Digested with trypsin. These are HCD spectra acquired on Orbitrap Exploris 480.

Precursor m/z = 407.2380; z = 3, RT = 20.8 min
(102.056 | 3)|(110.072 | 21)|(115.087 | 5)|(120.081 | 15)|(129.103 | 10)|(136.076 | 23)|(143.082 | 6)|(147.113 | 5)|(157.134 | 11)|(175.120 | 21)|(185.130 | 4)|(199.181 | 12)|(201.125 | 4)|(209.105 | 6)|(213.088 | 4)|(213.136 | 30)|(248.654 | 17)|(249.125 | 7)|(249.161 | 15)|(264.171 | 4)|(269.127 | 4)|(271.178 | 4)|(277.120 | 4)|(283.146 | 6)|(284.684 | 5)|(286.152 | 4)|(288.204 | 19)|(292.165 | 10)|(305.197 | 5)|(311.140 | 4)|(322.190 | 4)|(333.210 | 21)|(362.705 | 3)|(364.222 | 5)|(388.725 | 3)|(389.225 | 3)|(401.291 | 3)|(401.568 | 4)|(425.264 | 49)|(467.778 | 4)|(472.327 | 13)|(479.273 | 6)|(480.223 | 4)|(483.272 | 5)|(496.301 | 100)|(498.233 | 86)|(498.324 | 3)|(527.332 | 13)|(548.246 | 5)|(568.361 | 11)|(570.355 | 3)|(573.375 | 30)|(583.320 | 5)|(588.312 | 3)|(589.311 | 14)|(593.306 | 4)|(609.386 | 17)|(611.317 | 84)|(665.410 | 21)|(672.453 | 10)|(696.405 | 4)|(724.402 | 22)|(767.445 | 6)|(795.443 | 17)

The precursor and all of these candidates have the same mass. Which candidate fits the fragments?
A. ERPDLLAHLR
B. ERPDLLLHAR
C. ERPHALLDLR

Select A (ERPDLLAHLR).

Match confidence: 0.99
Marked peaks: 175.120 y1, 288.204 y2, 425.264 y3, 213.136 y3 2+, 496.301 y4, 248.654 y4 2+, 609.386 y5, 305.197 y5 2+, 467.778 y8 2+, 364.222 y9 3+, 286.152 b2, 498.233 b4, 611.317 b5, 724.402 b6, 362.705 b6 2+, 795.443 b7, 271.178 y2-NH3, 479.273 y4-NH3, 269.127 b2-NH3, 480.223 b4-H2O, 593.306 b5-H2O, 102.056 a1, 583.320 a5, 696.405 a6, 767.445 a7, 157.134 int. LA-CO, 185.130 int. LA, 209.105 int. AH, 213.088 int. PD, 322.190 int. LAH, 110.072 immonium H